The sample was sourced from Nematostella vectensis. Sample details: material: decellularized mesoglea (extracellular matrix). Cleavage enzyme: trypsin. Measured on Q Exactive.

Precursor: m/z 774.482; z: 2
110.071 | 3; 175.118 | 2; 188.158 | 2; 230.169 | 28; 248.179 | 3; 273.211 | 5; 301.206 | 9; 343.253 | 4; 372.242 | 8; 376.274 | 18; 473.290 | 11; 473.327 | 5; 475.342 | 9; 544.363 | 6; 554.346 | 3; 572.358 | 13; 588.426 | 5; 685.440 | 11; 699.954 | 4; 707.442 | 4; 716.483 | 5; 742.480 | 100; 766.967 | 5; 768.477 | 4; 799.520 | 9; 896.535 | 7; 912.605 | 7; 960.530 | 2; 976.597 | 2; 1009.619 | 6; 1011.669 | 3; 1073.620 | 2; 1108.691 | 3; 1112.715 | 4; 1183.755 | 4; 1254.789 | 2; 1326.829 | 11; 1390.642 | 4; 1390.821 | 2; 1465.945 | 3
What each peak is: 742.480 parent-CH4SO++ | 230.169 cleaved tag | 376.274 y(1) | 572.358 b(4) | 473.290 b(3) | 685.440 b(5) | 301.206 b(1) | 799.520 y(5)-CH4SO | 475.342 y(2) | 372.242 b(2) | 912.605 y(6)-CH4SO | 896.535 b(7)-CH4SO | 544.363 a(4) | 1009.619 b(8)-CH4SO | 588.426 y(3) | 716.483 y(4) | 273.211 a(1) | 768.477 b(6)-CH4SO | 1183.755 y(9)-CH4SO | 1112.715 y(8)-CH4SO | 554.346 b(4)-H2O | 1108.691 b(9)-CH4SO | 1011.669 y(7)-CH4SO | 960.530 b(7) | 976.597 y(6) | 1073.620 b(8)
Call: (tmt)-AATVLM(ox)QIVK(tmt)
Conf.: 99%
Modifications: a TMT 6/10/11-plex tag on the N-terminus, oxidation on M6 and a TMT 6/10/11-plex tag on K10
Source protein: Uncharacterized protein (NEMVEDRAFT_v1g244012, A7SAP7)
Protein positions: 178-187
Measured neutral mass: 1546.949 Da
Residues whose order the peaks leave open: none